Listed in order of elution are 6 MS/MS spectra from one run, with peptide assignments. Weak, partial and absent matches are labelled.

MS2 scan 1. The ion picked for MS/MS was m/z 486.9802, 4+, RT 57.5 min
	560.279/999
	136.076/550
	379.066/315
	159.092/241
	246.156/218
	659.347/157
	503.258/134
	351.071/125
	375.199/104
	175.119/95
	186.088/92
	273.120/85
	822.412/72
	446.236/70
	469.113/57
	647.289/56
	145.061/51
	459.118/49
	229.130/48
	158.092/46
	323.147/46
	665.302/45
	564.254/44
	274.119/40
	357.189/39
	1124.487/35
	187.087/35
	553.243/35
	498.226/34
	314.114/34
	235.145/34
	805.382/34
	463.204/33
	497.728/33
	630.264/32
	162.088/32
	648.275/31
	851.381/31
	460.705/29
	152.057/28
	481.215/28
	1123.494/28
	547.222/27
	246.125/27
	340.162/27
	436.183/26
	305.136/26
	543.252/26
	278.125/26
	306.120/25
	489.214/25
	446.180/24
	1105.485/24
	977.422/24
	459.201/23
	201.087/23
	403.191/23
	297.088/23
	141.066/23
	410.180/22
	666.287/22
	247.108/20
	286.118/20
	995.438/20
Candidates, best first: no peptide assigned

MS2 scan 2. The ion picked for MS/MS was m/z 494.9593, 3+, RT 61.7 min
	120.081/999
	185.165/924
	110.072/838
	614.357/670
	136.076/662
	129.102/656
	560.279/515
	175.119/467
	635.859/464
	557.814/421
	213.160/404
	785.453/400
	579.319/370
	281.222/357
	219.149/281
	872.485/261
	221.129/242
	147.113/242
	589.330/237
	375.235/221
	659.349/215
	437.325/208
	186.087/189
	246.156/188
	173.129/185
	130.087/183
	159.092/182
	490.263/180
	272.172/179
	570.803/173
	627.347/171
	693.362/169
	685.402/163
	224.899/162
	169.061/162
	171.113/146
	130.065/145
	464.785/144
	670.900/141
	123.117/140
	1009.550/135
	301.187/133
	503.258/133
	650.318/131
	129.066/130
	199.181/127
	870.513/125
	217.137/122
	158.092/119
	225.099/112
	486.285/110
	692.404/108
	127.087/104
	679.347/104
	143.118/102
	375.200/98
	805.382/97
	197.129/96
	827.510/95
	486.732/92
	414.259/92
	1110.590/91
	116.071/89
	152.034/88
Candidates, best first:
1) VLLGETGKEK[+43.0058]LPR | fairly confident
Peak annotations:
	120.081/999 <?>
	185.165/924 <a2>
	110.072/838 <?>
	614.357/670 <?>
	136.076/662 <?>
	129.102/656 <?>
	560.279/515 <?>
	175.119/467 <y1>
	635.859/464 <y11++>
	557.814/421 <?>
	213.160/404 <b2>
	785.453/400 <?>
	579.319/370 <y10++>
	281.222/357 <?>
	219.149/281 <?>
	872.485/261 <?>
	221.129/242 <?>
	147.113/242 <?>
	589.330/237 <?>
	375.235/221 <?>
	659.349/215 <?>
	437.325/208 <?>
	186.087/189 <?>
	246.156/188 <?>
	173.129/185 <?>
	130.087/183 <?>
	159.092/182 <?>
	490.263/180 <?>
	272.172/179 <y2>
	570.803/173 <y10-NH3++>
	627.347/171 <y11-NH3++>
	693.362/169 <?>
	685.402/163 <y5>
	224.899/162 <?>
	169.061/162 <?>
	171.113/146 <?>
	130.065/145 <?>
	464.785/144 <?>
	670.900/141 <?>
	123.117/140 <?>
	1009.550/135 <?>
	301.187/133 <?>
	503.258/133 <?>
	650.318/131 <?>
	129.066/130 <?>
	199.181/127 <?>
	870.513/125 <y7>
	217.137/122 <?>
	158.092/119 <y1-NH3>
	225.099/112 <?>
	486.285/110 <y8++>
	692.404/108 <y12++>
	127.087/104 <?>
	679.347/104 <?>
	143.118/102 <?>
	375.200/98 <?>
	805.382/97 <?>
	197.129/96 <?>
	827.510/95 <?>
	486.732/92 <?>
	414.259/92 <?>
	1110.590/91 <?>
	116.071/89 <?>
	152.034/88 <?>

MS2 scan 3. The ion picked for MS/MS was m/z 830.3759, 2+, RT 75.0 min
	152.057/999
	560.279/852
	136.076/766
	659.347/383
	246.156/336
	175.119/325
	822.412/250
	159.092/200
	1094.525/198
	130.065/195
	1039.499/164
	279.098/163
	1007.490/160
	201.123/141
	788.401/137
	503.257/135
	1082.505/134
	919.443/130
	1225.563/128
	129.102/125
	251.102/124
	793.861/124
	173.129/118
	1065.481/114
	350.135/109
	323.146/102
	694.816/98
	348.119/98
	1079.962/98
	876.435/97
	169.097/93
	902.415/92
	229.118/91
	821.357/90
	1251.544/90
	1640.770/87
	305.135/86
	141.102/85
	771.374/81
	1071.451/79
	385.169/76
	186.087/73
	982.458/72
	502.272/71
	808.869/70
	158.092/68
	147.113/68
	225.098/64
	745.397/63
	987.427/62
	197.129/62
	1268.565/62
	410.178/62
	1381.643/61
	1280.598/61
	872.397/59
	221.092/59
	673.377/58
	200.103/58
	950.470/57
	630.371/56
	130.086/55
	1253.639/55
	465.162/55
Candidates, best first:
1) IDYGEYMDK[+43.0058]NNVR | fairly confident
Peak annotations:
	152.057/999 <?>
	560.279/852 <?>
	136.076/766 <immonium Y>
	659.347/383 <?>
	246.156/336 <?>
	175.119/325 <y1>
	822.412/250 <?>
	159.092/200 <?>
	1094.525/198 <?>
	130.065/195 <?>
	1039.499/164 <?>
	279.098/163 <?>
	1007.490/160 <?>
	201.123/141 <a2>
	788.401/137 <y6>
	503.257/135 <?>
	1082.505/134 <y8>
	919.443/130 <y7>
	1225.563/128 <?>
	129.102/125 <?>
	251.102/124 <?>
	793.861/124 <?>
	173.129/118 <?>
	1065.481/114 <y8-NH3>
	350.135/109 <internal YGE>
	323.146/102 <?>
	694.816/98 <?>
	348.119/98 <?>
	1079.962/98 <?>
	876.435/97 <?>
	169.097/93 <?>
	902.415/92 <y7-NH3>
	229.118/91 <b2>
	821.357/90 <?>
	1251.544/90 <y10-NH3>
	1640.770/87 <?>
	305.135/86 <?>
	141.102/85 <?>
	771.374/81 <y6-NH3>
	1071.451/79 <?>
	385.169/76 <?>
	186.087/73 <?>
	982.458/72 <?>
	502.272/71 <y4>
	808.869/70 <?>
	158.092/68 <y1-NH3>
	147.113/68 <?>
	225.098/64 <?>
	745.397/63 <?>
	987.427/62 <?>
	197.129/62 <?>
	1268.565/62 <y10>
	410.178/62 <?>
	1381.643/61 <?>
	1280.598/61 <?>
	872.397/59 <?>
	221.092/59 <?>
	673.377/58 <y5>
	200.103/58 <?>
	950.470/57 <?>
	630.371/56 <?>
	130.086/55 <?>
	1253.639/55 <?>
	465.162/55 <internal DYGE>

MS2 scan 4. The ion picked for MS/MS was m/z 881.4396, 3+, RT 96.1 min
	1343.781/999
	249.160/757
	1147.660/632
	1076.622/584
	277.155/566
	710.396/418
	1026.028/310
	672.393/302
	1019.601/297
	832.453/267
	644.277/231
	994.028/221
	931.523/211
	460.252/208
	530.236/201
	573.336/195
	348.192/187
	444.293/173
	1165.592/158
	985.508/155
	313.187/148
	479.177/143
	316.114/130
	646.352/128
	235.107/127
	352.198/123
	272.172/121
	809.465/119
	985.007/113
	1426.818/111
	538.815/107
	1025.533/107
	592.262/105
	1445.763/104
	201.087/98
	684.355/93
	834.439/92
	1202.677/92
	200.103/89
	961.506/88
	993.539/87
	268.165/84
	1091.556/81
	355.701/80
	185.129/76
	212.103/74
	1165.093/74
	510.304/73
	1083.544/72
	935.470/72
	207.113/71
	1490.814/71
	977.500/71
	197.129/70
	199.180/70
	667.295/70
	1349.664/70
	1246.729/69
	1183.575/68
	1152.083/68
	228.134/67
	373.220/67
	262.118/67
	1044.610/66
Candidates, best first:
1) IYAEDPSN[+0.9840]NFM[+15.9949]PVAGPLVHLSTPR | tentative
2) IYAEDPSNN[+0.9840]FM[+15.9949]PVAGPLVHLSTPR | tentative
Peak annotations (best match):
	1343.781/999 <y13>
	249.160/757 <a2>
	1147.660/632 <y11>
	1076.622/584 <y10>
	277.155/566 <b2>
	710.396/418 <y6>
	1026.028/310 <y19++>
	672.393/302 <y13++>
	1019.601/297 <y9>
	832.453/267 <?>
	644.277/231 <?>
	994.028/221 <y19-CH4SO++>
	931.523/211 <?>
	460.252/208 <y4>
	530.236/201 <?>
	573.336/195 <y5>
	348.192/187 <b3>
	444.293/173 <?>
	1165.592/158 <?>
	985.508/155 <?>
	313.187/148 <?>
	479.177/143 <internal YAED>
	316.114/130 <internal AED>
	646.352/128 <?>
	235.107/127 <internal YA>
	352.198/123 <?>
	272.172/121 <y2>
	809.465/119 <y7>
	985.007/113 <?>
	1426.818/111 <y14-CH4SO>
	538.815/107 <y10++>
	1025.533/107 <?>
	592.262/105 <b5>
	1445.763/104 <?>
	201.087/98 <internal AE>
	684.355/93 <?>
	834.439/92 <?>
	1202.677/92 <?>
	200.103/89 <?>
	961.506/88 <?>
	993.539/87 <?>
	268.165/84 <internal PVA>
	1091.556/81 <?>
	355.701/80 <y6++>
	185.129/76 <?>
	212.103/74 <?>
	1165.093/74 <?>
	510.304/73 <y9++>
	1083.544/72 <y20++>
	935.470/72 <?>
	207.113/71 <internal YA-CO>
	1490.814/71 <y14>
	977.500/71 <y18++>
	197.129/70 <internal PV>
	199.180/70 <?>
	667.295/70 <?>
	1349.664/70 <?>
	1246.729/69 <y12>
	1183.575/68 <y22++>
	1152.083/68 <?>
	228.134/67 <internal VAG>
	373.220/67 <y3>
	262.118/67 <internal NF>
	1044.610/66 <?>

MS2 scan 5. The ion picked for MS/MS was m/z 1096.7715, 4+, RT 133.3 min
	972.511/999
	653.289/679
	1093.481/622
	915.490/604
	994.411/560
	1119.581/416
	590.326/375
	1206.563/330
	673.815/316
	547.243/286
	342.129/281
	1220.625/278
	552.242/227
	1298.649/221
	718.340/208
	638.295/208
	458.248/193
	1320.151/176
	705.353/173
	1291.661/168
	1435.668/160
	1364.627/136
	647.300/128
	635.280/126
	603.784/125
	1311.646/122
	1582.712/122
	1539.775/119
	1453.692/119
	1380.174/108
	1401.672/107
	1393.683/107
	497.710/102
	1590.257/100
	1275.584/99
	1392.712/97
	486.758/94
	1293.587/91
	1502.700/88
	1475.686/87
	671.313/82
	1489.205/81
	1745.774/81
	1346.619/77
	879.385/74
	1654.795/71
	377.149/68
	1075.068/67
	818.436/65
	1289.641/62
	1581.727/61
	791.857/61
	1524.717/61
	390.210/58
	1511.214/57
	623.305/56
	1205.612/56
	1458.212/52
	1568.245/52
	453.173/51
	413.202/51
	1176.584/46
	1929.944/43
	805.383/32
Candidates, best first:
1) HGEEVTPEDVLSAAM[+15.9949]YPDVFAHFK[+43.0058]DFTATFGPLDSLNTR | fairly confident
Peak annotations:
	972.511/999 <y9>
	653.289/679 <b6>
	1093.481/622 <b10>
	915.490/604 <y8>
	994.411/560 <b9>
	1119.581/416 <y10>
	590.326/375 <y5>
	1206.563/330 <b11>
	673.815/316 <b13-H2O++>
	547.243/286 <b10++>
	342.129/281 <internal PED>
	1220.625/278 <y11>
	552.242/227 <b5>
	1298.649/221 <?>
	718.340/208 <b14++>
	638.295/208 <b12-H2O++>
	458.248/193 <y8++>
	1320.151/176 <y23++>
	705.353/173 <y6>
	1291.661/168 <y12>
	1435.668/160 <b14>
	1364.627/136 <b13>
	647.300/128 <b12++>
	635.280/126 <b6-H2O>
	603.784/125 <b11++>
	1311.646/122 <y23-NH3++>
	1582.712/122 <b15>
	1539.775/119 <y14>
	1453.692/119 <?>
	1380.174/108 <?>
	1401.672/107 <y24++>
	1393.683/107 <?>
	497.710/102 <b9++>
	1590.257/100 <?>
	1275.584/99 <b12-H2O>
	1392.712/97 <y13>
	486.758/94 <y9++>
	1293.587/91 <b12>
	1502.700/88 <?>
	1475.686/87 <?>
	671.313/82 <?>
	1489.205/81 <?>
	1745.774/81 <b16>
	1346.619/77 <b13-H2O>
	879.385/74 <b8>
	1654.795/71 <y15>
	377.149/68 <internal SAAM[+15.9949]>
	1075.068/67 <?>
	818.436/65 <y7>
	1289.641/62 <?>
	1581.727/61 <?>
	791.857/61 <b15++>
	1524.717/61 <?>
	390.210/58 <y3>
	1511.214/57 <?>
	623.305/56 <?>
	1205.612/56 <?>
	1458.212/52 <?>
	1568.245/52 <?>
	453.173/51 <b4>
	413.202/51 <internal PLDS>
	1176.584/46 <?>
	1929.944/43 <?>
	805.383/32 <?>

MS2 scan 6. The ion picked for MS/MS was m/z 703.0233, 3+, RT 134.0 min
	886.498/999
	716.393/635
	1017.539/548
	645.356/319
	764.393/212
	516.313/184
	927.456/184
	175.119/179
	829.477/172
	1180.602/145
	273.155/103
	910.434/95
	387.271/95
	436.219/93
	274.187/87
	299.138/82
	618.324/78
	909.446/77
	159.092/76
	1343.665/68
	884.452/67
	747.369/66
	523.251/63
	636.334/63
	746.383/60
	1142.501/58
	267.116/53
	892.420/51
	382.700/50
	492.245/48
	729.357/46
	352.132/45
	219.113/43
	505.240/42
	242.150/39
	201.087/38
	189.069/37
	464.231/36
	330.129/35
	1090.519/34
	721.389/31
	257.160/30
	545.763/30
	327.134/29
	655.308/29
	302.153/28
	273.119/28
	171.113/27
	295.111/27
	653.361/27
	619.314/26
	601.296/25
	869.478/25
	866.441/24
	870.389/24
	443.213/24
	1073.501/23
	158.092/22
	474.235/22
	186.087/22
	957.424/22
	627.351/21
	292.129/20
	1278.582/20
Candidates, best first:
1) TK[+43.0058]YSLQYYMGLAEELVR | tentative
2) [+43.0058]-TKYSLQYYMGLAEELVR | doubtful
Peak annotations (best match):
	886.498/999 <y8>
	716.393/635 <y6>
	1017.539/548 <y9>
	645.356/319 <y5>
	764.393/212 <b6>
	516.313/184 <y4>
	927.456/184 <b7>
	175.119/179 <y1>
	829.477/172 <y7>
	1180.602/145 <y10>
	273.155/103 <b2>
	910.434/95 <b7-NH3>
	387.271/95 <y3>
	436.219/93 <b3>
	274.187/87 <y2>
	299.138/82 <internal YY-CO>
	618.324/78 <b5-H2O>
	909.446/77 <b7-H2O>
	159.092/76 <?>
	1343.665/68 <y11>
	884.452/67 <?>
	747.369/66 <b6-NH3>
	523.251/63 <b4>
	636.334/63 <b5>
	746.383/60 <b6-H2O>
	1142.501/58 <?>
	267.116/53 <internal YM-CO>
	892.420/51 <?>
	382.700/50 <b6++>
	492.245/48 <internal YSLQ>
	729.357/46 <?>
	352.132/45 <internal YMG>
	219.113/43 <?>
	505.240/42 <b4-H2O>
	242.150/39 <internal LQ>
	201.087/38 <internal AE>
	189.069/37 <internal MG>
	464.231/36 <b7++>
	330.129/35 <internal AEE>
	1090.519/34 <b8>
	721.389/31 <?>
	257.160/30 <y2-NH3>
	545.763/30 <b8++>
	327.134/29 <internal YY>
	655.308/29 <?>
	302.153/28 <internal MGL>
	273.119/28 <?>
	171.113/27 <internal GL>
	295.111/27 <internal YM>
	653.361/27 <?>
	619.314/26 <?>
	601.296/25 <?>
	869.478/25 <y8-NH3>
	866.441/24 <?>
	870.389/24 <?>
	443.213/24 <internal LAEE>
	1073.501/23 <b8-NH3>
	158.092/22 <y1-NH3>
	474.235/22 <?>
	186.087/22 <?>
	957.424/22 <?>
	627.351/21 <y5-H2O>
	292.129/20 <internal QY>
	1278.582/20 <b10>

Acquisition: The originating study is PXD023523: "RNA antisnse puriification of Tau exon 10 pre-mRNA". Sample from Homo sapiens. Digestion of the proteins employed trypsin. How were the spectra acquired? On Q Exactive HF, using HCD.